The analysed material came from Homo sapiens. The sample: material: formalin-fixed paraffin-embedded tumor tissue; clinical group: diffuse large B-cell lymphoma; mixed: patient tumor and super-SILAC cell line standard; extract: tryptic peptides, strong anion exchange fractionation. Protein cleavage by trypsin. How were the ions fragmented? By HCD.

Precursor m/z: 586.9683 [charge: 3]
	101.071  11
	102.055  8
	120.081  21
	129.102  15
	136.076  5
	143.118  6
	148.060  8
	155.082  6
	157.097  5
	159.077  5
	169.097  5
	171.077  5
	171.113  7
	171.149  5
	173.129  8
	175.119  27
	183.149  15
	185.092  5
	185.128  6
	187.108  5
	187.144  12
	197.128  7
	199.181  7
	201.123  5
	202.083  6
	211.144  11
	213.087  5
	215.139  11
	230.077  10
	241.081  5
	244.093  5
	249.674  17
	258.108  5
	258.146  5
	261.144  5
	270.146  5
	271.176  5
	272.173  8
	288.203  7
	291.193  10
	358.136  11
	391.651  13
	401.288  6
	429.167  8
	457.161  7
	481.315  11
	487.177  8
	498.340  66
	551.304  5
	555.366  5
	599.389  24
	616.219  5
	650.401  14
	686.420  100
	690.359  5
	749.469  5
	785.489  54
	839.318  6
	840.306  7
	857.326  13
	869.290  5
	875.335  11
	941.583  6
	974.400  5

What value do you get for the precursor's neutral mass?
1757.883 Da; that is (m/z − 1.00728) times 3.

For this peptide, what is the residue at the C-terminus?
Arginine (R).

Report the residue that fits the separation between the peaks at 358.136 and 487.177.
gap=129.041; residue=glutamate (E); residue mass=129.043

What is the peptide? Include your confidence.
NDQEETTGVVSTPLIR
Confidence: firm, 99%

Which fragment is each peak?
175.119	y1
288.203	y2
401.288	y3
498.340	y4
249.674	y4++
599.389	y5
686.420	y6
785.489	y7
941.583	y9
230.077	b2
358.136	b3
487.177	b4
616.219	b5
875.335	b8
974.400	b9
271.176	y2-NH3
481.315	y4-NH3
291.193	y5-H2O++
857.326	b8-H2O
202.083	a2
129.102	GV-CO internal
157.097	GV internal
159.077	TG internal
169.097	VS-H2O internal
183.149	PL-CO internal
187.108	VS internal
211.144	PL internal
244.093	DQ internal
258.108	QE internal
258.146	TGV internal
101.071	Imm-Q
102.055	Imm-E

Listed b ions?
b2, b3, b4, b5, b8 and b9.

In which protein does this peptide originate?
HLA class II histocompatibility antigen, DQ beta 1 chain (HLA-DQB1, P01920), residues 166 to 181.

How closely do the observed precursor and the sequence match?
We calculate m/z 586.9671, so the error is +2.0 ppm.

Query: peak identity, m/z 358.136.
The peak at m/z 358.136 is assigned to b3, which represents the first 3 residues (NDQ), charge 1+.